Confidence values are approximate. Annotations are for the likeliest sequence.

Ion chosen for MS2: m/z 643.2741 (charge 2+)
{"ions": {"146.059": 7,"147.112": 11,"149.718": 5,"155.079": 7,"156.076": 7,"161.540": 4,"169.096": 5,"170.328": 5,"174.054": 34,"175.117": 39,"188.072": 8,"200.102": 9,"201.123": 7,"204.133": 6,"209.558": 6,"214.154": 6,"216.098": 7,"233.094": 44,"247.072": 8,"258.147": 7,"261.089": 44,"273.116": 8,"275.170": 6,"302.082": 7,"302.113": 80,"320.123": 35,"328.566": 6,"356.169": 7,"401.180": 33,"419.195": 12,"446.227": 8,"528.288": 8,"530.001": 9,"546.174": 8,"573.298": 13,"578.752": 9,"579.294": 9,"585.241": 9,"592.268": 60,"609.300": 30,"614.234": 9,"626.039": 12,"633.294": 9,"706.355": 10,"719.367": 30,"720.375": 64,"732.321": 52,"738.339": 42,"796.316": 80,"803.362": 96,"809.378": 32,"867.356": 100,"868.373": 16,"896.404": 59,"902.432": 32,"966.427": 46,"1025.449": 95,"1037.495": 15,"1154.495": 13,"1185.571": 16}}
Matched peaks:
175.117: y1
446.227: y4
609.300: y5
738.339: y6
809.378: y7
896.404: y8
1025.449: y9
1154.495: y10
261.089: b2
592.268: y5-NH3
233.094: a2
Proposed sequence: MEESAEYEAAR (very high)
PTMs: none
Monoisotopic mass: 1284.5292 Da
Intensity explained: 32%
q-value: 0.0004
Protein: Transcriptional adapter 2-beta (TADA2B, Q86TJ2)
Position in protein: 302-312
Neutral mass: 1284.534 Da
Residues whose order the peaks leave open: E8-A10

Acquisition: organism=Homo sapiens. The sample: strain: HCT116; material: cells; treatment: doxorubicin and biotin; dose: doxorubicin 1 µM; biotin 50 µM; time: 24 h; medium: McCoy's 5A with dialyzed FBS; extract: streptavidin enrichment of biotinylated proteins. Digested with trypsin. Recorded on Q Exactive. Charge deconvolution was applied to those fragments whose charge was readable.